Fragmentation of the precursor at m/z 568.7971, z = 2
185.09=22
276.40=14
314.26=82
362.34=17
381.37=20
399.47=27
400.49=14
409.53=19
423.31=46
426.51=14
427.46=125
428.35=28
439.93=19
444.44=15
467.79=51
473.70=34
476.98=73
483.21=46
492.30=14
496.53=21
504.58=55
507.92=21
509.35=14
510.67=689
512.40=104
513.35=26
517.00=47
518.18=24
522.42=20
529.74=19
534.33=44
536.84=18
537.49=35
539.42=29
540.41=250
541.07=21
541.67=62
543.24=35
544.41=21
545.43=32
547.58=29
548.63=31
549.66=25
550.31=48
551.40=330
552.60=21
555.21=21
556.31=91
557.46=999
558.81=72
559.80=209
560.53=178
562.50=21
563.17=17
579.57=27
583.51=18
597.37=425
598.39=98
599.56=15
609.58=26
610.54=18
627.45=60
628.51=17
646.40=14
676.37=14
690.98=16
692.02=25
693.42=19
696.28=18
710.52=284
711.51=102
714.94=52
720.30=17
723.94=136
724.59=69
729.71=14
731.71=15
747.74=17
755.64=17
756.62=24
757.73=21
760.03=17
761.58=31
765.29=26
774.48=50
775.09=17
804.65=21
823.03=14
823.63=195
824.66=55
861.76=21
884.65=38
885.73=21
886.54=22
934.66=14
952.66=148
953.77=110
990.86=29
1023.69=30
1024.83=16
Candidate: LAELLSSM[Oxidation]EK 0.99
Elemental formula: C48H85N11O18S
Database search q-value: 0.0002
From protein: Uncharacterized protein (SELMODRAFT_425597, D8STM0)
Residues: 81-90
Taxon: Selaginella moellendorffii
Measured neutral mass: 1135.580 Da
Peak assignments:
314.26 → b3
399.47 → a4
423.31 → y3
427.46 → b4
428.35 → b4 13C
512.40 → y9++
522.42 → b5-H2O
540.41 → b5
559.80 → prec-H2O++
597.37 → y5
598.39 → y5 13C
609.58 → b6-H2O
627.45 → b6
628.51 → b6 13C
710.52 → y6
711.51 → y6 13C
823.63 → y7
824.66 → y7 13C
952.66 → y8
953.77 → y8 13C
1023.69 → y9
1024.83 → y9 13C

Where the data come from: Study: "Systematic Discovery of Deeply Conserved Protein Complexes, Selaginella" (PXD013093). The sample material stems from Selaginella moellendorffii. Sample details: run type: fraction series; material: green tissue; extract: native protein extract, size exclusion chromatography; fraction: SEC fraction 03. enzyme=trypsin. Instrument = Orbitrap Fusion Lumos. Fragment tolerance: 0.5 m/z.